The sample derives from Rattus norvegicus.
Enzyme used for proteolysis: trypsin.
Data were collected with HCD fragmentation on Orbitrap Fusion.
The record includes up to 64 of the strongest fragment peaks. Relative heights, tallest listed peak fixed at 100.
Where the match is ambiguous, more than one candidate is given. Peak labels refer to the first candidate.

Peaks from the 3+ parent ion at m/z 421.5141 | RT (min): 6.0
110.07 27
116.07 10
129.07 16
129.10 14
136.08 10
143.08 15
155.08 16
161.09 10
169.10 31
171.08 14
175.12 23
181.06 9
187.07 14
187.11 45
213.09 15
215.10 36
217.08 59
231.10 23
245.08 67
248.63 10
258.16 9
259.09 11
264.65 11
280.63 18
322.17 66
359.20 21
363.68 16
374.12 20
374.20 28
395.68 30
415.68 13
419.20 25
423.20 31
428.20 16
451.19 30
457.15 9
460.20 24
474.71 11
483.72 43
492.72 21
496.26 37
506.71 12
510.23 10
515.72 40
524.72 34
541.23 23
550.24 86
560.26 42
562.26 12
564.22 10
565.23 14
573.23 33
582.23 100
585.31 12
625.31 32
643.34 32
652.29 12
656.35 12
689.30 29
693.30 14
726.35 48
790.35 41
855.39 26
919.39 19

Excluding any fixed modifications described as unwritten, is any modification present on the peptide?
Yes, it has oxidation on M9.

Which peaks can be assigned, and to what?
110.07 (Imm-H) | 175.12 (y1) | 187.11 (a2) | 215.10 (b2) | 248.63 (y4-CH4SO²⁺) | 258.16 (y2-CH4SO) | 280.63 (y4²⁺) | 359.20 (y3-CH4SO) | 363.68 (y6-CH4SO²⁺) | 374.12 (DEE internal) | 395.68 (y6²⁺) | 423.20 (y3) | 428.20 (y7-CH4SO²⁺) | 451.19 (y7-H2O²⁺) | 460.20 (y7²⁺) | 492.72 (y8-CH4SO²⁺) | 496.26 (y4-CH4SO) | 515.72 (y8-H2O²⁺) | 524.72 (y8²⁺) | 550.24 (y9-CH4SO²⁺) | 560.26 (y4) | 573.23 (y9-H2O²⁺) | 582.23 (y9²⁺) | 625.31 (y5-CH4SO) | 689.30 (y5) | 726.35 (y6-CH4SO) | 790.35 (y6) | 855.39 (y7-CH4SO) | 919.39 (y7)

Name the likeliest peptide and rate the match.
VDEETEHTM(ox)R
Chance of being right: 0.99

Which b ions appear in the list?
b2.

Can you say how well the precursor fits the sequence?
Compared with the calculated m/z (421.5154), the error amounts to -3.2 ppm.

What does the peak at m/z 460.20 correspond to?
The m/z 460.20 peak is y7²⁺, meaning the last 7 residues (ETEHTMR), charge 2+.

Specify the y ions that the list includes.
y1, y3, y4, y5, y6, y7, y8 and y9.